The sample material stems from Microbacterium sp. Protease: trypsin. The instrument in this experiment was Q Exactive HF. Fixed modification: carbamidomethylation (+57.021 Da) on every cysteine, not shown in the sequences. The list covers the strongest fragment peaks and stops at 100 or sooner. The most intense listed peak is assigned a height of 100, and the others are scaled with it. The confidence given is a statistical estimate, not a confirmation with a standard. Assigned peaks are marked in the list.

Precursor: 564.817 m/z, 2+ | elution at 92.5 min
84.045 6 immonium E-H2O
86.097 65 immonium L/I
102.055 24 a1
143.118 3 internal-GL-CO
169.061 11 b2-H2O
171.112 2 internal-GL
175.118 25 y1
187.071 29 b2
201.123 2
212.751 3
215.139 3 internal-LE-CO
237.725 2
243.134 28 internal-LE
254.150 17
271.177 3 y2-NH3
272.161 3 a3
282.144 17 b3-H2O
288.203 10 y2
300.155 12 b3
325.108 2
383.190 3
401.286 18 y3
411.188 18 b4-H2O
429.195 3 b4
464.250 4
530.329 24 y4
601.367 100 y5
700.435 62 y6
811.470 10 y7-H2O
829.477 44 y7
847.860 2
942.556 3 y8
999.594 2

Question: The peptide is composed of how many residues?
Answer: The peptide has 10 residues.

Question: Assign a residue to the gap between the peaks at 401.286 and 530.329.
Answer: Subtraction gives 129.043, which matches the residue mass of glutamate (E) (129.043).

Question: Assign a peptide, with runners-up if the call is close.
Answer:
* EGLEVAELLR 0.99

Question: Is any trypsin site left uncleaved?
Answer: Zero missed sites.

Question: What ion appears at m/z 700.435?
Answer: Ion: y6. m/z: 700.435. Corresponds to the last 6 residues (VAELLR), charge 1+.